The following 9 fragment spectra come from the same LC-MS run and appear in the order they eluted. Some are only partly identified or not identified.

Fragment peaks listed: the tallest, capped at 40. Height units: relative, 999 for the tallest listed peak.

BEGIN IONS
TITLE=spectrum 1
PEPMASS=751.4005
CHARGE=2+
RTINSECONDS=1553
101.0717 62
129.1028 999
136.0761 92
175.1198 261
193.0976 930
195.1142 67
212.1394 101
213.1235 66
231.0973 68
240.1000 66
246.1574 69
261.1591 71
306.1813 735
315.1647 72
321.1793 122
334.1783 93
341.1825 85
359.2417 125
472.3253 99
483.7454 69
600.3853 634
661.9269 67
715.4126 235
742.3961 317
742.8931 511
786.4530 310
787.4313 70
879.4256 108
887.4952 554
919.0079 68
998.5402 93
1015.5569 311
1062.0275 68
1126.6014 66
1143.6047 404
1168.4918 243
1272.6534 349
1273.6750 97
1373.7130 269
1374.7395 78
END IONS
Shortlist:
1) KTEQQTADQLLAR | confident, 99%
Cleavages seen: 12 of 12; From protein: Laminin subunit gamma-1 (LAMC1, P11047); Organism: Homo sapiens; Specificity: one end was not made by the enzyme; Residues whose order the peaks leave open: none
Peak assignments: {"101.0717": "Q immonium", "175.1198": "y1", "212.1394": "b2-H2O", "213.1235": "b2-NH3", "231.0973": "int. TE", "246.1574": "y2", "341.1825": "b3-H2O", "359.2417": "y3", "472.3253": "y4", "600.3853": "y5", "715.4126": "y6", "742.3961": "prec-H2O++", "742.8931": "prec-NH3++", "786.4530": "y7", "887.4952": "y8", "998.5402": "y9-NH3", "1015.5569": "y9", "1126.6014": "y10-NH3", "1143.6047": "y10", "1272.6534": "y11", "1373.7130": "y12"}

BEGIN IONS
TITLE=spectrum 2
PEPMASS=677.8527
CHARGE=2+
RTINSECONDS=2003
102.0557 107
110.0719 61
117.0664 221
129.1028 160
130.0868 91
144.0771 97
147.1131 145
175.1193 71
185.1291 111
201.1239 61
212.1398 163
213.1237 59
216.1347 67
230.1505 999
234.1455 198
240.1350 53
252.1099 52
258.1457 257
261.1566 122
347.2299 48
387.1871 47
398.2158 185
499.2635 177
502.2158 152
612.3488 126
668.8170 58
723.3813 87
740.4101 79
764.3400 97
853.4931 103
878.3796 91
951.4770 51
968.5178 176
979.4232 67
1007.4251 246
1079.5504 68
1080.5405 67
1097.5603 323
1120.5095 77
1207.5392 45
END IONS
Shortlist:
1) (cam)-SLEDLQLTHNK | leaning, 65%
Peak assignments: {"102.0557": "E immonium", "110.0719": "H immonium", "117.0664": "a1", "129.1028": "y1-H2O", "130.0868": "y1-NH3", "147.1131": "y1", "230.1505": "a2", "240.1350": "b2-H2O", "252.1099": "int. HN", "258.1457": "b2", "261.1566": "y2", "387.1871": "b3", "398.2158": "y3", "499.2635": "y4", "502.2158": "b4", "612.3488": "y5", "723.3813": "y6-NH3", "740.4101": "y6", "853.4931": "y7", "968.5178": "y8", "1079.5504": "y9-H2O", "1080.5405": "y9-NH3", "1097.5603": "y9"}

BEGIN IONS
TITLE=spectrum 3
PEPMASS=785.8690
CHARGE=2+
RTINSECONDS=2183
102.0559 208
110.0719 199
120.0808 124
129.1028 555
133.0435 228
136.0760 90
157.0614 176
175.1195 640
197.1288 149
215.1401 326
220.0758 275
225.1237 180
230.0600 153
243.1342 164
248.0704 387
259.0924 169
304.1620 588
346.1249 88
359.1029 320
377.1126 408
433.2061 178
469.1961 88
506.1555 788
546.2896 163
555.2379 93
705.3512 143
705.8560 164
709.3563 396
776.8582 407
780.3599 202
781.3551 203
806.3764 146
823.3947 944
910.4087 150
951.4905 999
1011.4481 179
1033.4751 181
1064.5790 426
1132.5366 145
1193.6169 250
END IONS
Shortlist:
1) C(cam)SEEIKNYIEER as its M+1 isotope | confident, 99%
Cleavages seen: 11 of 11; From protein: Guanine nucleotide-binding protein G(I)/G(S)/G(O) subunit gamma-11 (GNG11, P61952); Organism: Homo sapiens; Residues whose order the peaks leave open: none
Peak assignments: {"102.0559": "E immonium", "133.0435": "a1", "136.0760": "Y immonium", "175.1195": "y1", "215.1401": "int. EI-CO", "220.0758": "a2", "225.1237": "int. EI-H2O", "230.0600": "b2-H2O", "243.1342": "int. EI", "248.0704": "b2", "259.0924": "int. EE", "304.1620": "y2", "346.1249": "int. SEE", "359.1029": "b3-H2O", "377.1126": "b3", "433.2061": "y3", "506.1555": "b4", "546.2896": "y4", "705.3512": "y11++", "705.8560": "y11++ isotope", "709.3563": "y5", "776.8582": "prec-NH3++", "806.3764": "y6-NH3", "823.3947": "y6", "951.4905": "y7", "1064.5790": "y8", "1193.6169": "y9"}

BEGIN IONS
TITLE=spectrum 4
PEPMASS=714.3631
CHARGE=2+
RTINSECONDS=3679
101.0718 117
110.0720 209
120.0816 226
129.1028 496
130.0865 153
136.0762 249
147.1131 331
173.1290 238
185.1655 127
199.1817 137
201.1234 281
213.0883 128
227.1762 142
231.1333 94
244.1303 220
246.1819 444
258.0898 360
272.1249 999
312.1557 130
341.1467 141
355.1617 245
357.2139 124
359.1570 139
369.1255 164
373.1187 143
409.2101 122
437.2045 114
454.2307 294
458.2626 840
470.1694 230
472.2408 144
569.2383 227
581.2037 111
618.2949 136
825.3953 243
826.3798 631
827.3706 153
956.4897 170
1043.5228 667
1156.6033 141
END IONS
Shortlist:
1) GDVISIQPC(cam)PDVK | confident, 99%
Cleavages seen: 7 of 12; From protein: Transitional endoplasmic reticulum ATPase (VCP, P55072); Organism: Homo sapiens; Specificity: one end was not made by the enzyme; Residues whose order the peaks leave open: G1-V3, I6-P8, P10-D11
Peak assignments: {"101.0718": "Q immonium", "129.1028": "y1-H2O", "130.0865": "y1-NH3", "147.1131": "y1", "173.1290": "int. IS-CO", "201.1234": "int. IS", "213.0883": "int. PD", "244.1303": "a3", "246.1819": "y2", "258.0898": "int. PC(cam)", "272.1249": "b3", "312.1557": "int. PDV", "373.1187": "int. C(cam)PD", "454.2307": "b5-H2O", "458.2626": "y4", "470.1694": "int. PC(cam)PD", "472.2408": "b5", "569.2383": "int. PC(cam)PDV", "618.2949": "y5", "825.3953": "y7-H2O", "826.3798": "y7-NH3", "956.4897": "y8", "1043.5228": "y9", "1156.6033": "y10"}

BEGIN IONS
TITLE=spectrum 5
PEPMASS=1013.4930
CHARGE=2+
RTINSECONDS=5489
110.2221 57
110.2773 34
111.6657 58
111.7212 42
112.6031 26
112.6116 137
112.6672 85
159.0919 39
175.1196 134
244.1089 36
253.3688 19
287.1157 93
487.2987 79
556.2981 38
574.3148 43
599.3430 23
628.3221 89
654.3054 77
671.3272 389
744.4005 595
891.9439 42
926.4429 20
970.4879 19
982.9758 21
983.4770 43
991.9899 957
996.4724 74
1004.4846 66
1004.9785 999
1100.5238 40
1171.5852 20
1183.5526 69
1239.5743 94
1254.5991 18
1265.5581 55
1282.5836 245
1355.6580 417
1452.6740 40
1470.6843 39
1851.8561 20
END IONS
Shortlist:
1) (carb)-GWLRDPSASPGDAGEQAIR | doubtful, 25%
Peak assignments: {"159.0919": "W immonium", "175.1196": "y1", "287.1157": "b2", "487.2987": "y4", "556.2981": "b4", "654.3054": "b5-NH3", "671.3272": "b5", "744.4005": "y7", "926.4429": "b8", "1004.4846": "prec-H2O++", "1004.9785": "prec-NH3++", "1100.5238": "y11", "1171.5852": "y12", "1265.5581": "b12-NH3", "1282.5836": "b12", "1355.6580": "y14", "1452.6740": "y15-H2O", "1470.6843": "y15", "1851.8561": "b18"}

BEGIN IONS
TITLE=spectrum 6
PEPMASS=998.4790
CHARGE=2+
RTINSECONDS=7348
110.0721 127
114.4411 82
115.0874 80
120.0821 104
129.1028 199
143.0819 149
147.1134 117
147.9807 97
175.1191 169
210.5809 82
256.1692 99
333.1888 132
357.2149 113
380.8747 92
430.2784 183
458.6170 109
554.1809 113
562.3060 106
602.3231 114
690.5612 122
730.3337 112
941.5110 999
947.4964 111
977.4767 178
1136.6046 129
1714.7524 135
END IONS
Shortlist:
1) (carb)-VLTEDEMGHPEIGDAIAR | tentative, 40%
Peak assignments: {"110.0721": "H immonium", "115.0874": "a1", "143.0819": "b1", "175.1191": "y1", "256.1692": "b2", "357.2149": "b3", "430.2784": "y4", "602.3231": "y6", "730.3337": "b6", "941.5110": "y9"}

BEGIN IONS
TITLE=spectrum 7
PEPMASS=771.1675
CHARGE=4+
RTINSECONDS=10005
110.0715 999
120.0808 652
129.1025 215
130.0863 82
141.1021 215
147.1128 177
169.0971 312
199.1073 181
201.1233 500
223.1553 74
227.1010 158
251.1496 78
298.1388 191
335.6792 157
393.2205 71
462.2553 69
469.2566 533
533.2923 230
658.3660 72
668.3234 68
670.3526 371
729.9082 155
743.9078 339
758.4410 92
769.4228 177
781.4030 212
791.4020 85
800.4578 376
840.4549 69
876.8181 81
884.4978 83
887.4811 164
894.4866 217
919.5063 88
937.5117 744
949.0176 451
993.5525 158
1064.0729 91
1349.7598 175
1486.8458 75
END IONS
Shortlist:
1) LLSH(cam)C(cam)LLVTLAAHLPAEFTPAVHASLDK | tentative, 40%
2) (cam)-LLSHC(cam)LLVTLAAHLPAEFTPAVHASLDK | doubtful, 25%
Peak assignments (best match): {"110.0715": "H immonium", "120.0808": "F immonium", "129.1025": "y1-H2O", "130.0863": "y1-NH3", "141.1021": "int. PA-CO", "147.1128": "y1", "169.0971": "int. PA", "199.1073": "int. TP", "201.1233": "int. LS", "223.1553": "int. HL-CO", "251.1496": "int. HL", "298.1388": "int. PAE", "335.6792": "y6++", "462.2553": "y4", "469.2566": "y9++", "533.2923": "y5", "668.3234": "b5", "670.3526": "y6", "743.9078": "b13++", "769.4228": "y7", "781.4030": "b6", "800.4578": "b14++", "840.4549": "y8", "884.4978": "b16++", "894.4866": "b7", "919.5063": "y9-H2O", "937.5117": "y9", "949.0176": "b17++", "993.5525": "b8", "1064.0729": "b19-H2O++", "1349.7598": "b12"}

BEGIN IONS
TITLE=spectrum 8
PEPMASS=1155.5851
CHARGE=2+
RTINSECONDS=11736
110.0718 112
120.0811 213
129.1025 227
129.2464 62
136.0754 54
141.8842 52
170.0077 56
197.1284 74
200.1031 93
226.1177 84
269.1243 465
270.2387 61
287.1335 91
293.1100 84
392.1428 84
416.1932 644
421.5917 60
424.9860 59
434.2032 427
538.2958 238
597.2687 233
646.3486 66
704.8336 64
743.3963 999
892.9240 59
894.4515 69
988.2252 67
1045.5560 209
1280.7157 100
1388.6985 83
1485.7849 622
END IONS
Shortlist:
1) (carb)-GVSFYEVPPHLFAVADTVYR | tentative, 40%
Peak assignments: {"110.0718": "H immonium", "120.0811": "F immonium", "136.0754": "Y immonium", "197.1284": "int. VP", "200.1031": "b2", "269.1243": "b3-H2O", "287.1335": "b3", "416.1932": "b4-H2O", "434.2032": "b4", "538.2958": "y4", "597.2687": "b5", "646.3486": "y11++", "743.3963": "y13++", "894.4515": "y8", "1485.7849": "y13"}

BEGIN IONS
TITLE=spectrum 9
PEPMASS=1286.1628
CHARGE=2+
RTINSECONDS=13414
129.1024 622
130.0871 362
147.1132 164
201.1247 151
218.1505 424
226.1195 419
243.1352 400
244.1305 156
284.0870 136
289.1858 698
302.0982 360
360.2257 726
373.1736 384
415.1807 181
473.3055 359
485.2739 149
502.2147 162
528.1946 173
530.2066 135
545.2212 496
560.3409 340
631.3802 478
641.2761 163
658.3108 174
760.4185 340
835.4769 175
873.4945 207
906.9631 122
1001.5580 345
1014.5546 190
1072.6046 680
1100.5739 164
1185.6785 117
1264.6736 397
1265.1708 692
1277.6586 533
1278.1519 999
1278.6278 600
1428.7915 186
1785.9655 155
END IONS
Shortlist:
1) (carb)-SLEGDLEDLKDQIAQLEASLAAAK | fairly confident, 90%
Cleavages seen: 18 of 23; From protein: Lamin-B1 (LMNB1, P20700); Organism: Homo sapiens; Residues whose order the peaks leave open: S1-L2, G4-D5, E7-D8, L9-K10, D11-Q12
Peak assignments: {"129.1024": "y1-H2O", "130.0871": "y1-NH3", "147.1132": "y1", "201.1247": "y2-NH3", "218.1505": "y2", "226.1195": "b2-H2O", "243.1352": "int. LE", "244.1305": "b2", "284.0870": "int. EGD-H2O", "289.1858": "y3", "302.0982": "int. EGD", "360.2257": "y4", "373.1736": "b3", "415.1807": "int. LEGD", "473.3055": "y5", "485.2739": "int. LKDQ", "545.2212": "b5", "560.3409": "y6", "631.3802": "y7", "658.3108": "b6", "760.4185": "y8", "835.4769": "y16++", "873.4945": "y9", "1001.5580": "y10", "1072.6046": "y11", "1185.6785": "y12", "1277.6586": "prec-NH3++", "1278.1519": "prec-NH3++ isotope", "1428.7915": "y14"}

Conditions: The origin of the sample is Homo sapiens. Label-free global proteomics of surgically resected meningioma tissue and non-tumor controls (dura and arachnoid mater) from individual patients, analysed by WHO grade and radiological parameters to find prognostic markers. This deposit contains a single run from a meningioma tissue sample. Protease: trypsin. How were the spectra acquired? On Q Exactive, using HCD.